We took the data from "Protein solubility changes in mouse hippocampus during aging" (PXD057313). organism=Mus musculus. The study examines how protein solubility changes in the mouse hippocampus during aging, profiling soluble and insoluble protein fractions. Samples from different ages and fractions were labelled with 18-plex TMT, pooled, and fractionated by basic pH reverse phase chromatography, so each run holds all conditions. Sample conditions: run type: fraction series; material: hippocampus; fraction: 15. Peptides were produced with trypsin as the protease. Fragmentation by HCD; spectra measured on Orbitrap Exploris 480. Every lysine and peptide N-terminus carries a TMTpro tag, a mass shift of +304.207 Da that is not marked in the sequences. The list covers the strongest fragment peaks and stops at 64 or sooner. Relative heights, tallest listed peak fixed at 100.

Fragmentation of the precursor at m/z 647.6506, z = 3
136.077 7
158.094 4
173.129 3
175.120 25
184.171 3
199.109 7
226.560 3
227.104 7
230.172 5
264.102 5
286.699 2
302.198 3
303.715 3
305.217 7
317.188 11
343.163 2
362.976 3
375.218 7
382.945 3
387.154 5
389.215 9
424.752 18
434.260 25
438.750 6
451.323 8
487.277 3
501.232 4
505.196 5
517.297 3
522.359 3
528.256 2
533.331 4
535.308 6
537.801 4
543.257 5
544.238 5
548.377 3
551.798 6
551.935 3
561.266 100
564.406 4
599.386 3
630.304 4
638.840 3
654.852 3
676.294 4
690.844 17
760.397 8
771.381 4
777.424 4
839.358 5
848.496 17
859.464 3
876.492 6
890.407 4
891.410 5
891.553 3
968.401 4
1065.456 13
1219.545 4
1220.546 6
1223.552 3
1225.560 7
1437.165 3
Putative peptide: RGDGSVPEYDPSSDR
Probability: 0.99
Modified residues: only the fixed ones
Molecular formula: C74[13C]7H126N22[15N]2O31
Calculated mass: 1939.9196 Da
Mass error: +5.3 ppm
Cleavages seen: 8 of 14
Order not shown by the fragments: R1-D3, G4-S5, P11-D14
Ions assigned: 175.120 y(1), 561.266 y(5), 676.294 y(6), 839.358 y(7), 968.401 y(8), 1065.456 y(9), 317.188 b(3)++, 777.424 b(5), 389.215 b(5)++, 876.492 b(6), 438.750 b(6)++, 487.277 b(7)++, 551.798 b(8)++, 690.844 b(10)++, 158.094 y(1)-NH3, 543.257 y(5)-H2O, 544.238 y(5)-NH3, 760.397 b(5)-NH3, 859.464 b(6)-NH3, 848.496 a(6), 199.109 internal PE-CO, 227.104 internal PE, 387.154 internal DPSS, 505.196 internal PEYD, 136.077 immonium Y, 305.217 whole tag